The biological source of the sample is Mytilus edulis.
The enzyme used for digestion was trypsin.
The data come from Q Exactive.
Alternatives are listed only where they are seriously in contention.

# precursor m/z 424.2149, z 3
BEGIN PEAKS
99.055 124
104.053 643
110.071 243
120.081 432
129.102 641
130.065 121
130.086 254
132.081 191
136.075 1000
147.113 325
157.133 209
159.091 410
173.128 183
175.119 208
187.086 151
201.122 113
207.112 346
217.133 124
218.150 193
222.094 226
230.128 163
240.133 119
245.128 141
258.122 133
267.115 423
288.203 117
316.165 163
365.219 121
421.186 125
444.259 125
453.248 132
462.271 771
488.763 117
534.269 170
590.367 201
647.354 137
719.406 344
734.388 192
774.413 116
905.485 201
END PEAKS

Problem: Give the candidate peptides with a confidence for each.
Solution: MYAWEKPFAK
How sure: confident, 99%

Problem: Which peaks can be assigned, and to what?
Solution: 104.05 [imm(M)] | 120.08 [imm(F)] | 129.10 [y(1)-H2O] | 130.09 [y(1)-NH3] | 136.08 [imm(Y)] | 147.11 [y(1)] | 159.09 [imm(W)] | 201.12 [y(2)-NH3] | 217.13 [internal PF-CO] | 218.15 [y(2)] | 230.13 [internal AW-CO] | 245.13 [internal PF] | 258.12 [internal AW] | 267.12 [a(2)] | 316.17 [internal PFA] | 365.22 [y(3)] | 421.19 [internal YAW] | 444.26 [y(4)-H2O] | 453.25 [y(7)²⁺] | 462.27 [y(4)] | 488.76 [y(8)²⁺] | 590.37 [y(5)] | 719.41 [y(6)] | 905.49 [y(7)]

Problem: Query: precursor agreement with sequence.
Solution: The theoretical m/z is 424.2145, which gives an error of +1.0 ppm.